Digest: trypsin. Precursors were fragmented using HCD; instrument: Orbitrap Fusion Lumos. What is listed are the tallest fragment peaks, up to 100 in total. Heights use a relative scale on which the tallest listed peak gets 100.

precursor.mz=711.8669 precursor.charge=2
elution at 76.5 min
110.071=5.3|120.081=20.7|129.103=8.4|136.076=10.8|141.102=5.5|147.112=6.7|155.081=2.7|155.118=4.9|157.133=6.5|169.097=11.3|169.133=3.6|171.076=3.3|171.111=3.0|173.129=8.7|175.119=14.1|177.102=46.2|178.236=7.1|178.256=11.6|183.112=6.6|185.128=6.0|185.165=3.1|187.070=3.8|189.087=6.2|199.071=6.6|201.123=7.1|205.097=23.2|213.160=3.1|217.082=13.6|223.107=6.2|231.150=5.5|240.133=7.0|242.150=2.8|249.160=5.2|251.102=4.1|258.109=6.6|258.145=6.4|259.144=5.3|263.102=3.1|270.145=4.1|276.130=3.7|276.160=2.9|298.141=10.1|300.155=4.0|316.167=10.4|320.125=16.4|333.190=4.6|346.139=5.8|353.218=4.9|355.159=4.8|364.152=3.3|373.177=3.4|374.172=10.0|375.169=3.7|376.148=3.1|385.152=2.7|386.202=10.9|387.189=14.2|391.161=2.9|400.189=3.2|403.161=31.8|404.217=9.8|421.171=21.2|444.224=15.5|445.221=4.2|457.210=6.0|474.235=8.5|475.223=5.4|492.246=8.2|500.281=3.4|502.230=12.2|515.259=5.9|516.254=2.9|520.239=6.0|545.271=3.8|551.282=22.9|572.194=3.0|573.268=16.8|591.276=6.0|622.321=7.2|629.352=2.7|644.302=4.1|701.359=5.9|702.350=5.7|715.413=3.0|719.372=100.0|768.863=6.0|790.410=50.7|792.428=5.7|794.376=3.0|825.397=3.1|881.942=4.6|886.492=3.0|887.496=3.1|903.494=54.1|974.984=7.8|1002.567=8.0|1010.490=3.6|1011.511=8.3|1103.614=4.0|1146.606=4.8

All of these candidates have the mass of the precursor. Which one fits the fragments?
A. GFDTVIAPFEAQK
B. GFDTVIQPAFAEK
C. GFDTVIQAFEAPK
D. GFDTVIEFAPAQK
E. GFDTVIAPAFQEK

E - GFDTVIAPAFQEK.

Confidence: confident, 99%
Annotated peaks:
* 147.112 = y1
* 404.217 = y3
* 551.282 = y4
* 622.321 = y5
* 719.372 = y6
* 790.410 = y7
* 903.494 = y8
* 1002.567 = y9
* 1103.614 = y10
* 205.097 = b2
* 320.125 = b3
* 421.171 = b4
* 520.239 = b5
* 129.103 = y1-H2O
* 258.145 = y2-H2O
* 386.202 = y3-H2O
* 387.189 = y3-NH3
* 701.359 = y6-H2O
* 702.350 = y6-NH3
* 403.161 = b4-H2O
* 502.230 = b5-H2O
* 177.102 = a2
* 492.246 = a5
* 141.102 = int(AP-CO)
* 157.133 = int(IA-CO)
* 169.097 = int(AP)
* 173.129 = int(TV-CO)
* 183.112 = int(TV-H2O)
* 185.128 = int(IA)
* 185.165 = int(VI-CO)
* 189.087 = int(DT-CO)
* 199.071 = int(DT-H2O)
* 201.123 = int(TV)
* 213.160 = int(VI)
* 217.082 = int(DT)
* 240.133 = int(APA)
* 258.109 = int(QE)
* 263.102 = int(FD)
* 316.167 = int(PAF)
* 346.139 = int(FDT-H2O)
* 353.218 = int(IAPA)
* 364.152 = int(FDT)
* 444.224 = int(PAFQ)
* 573.268 = int(PAFQE)
* 120.081 = imm F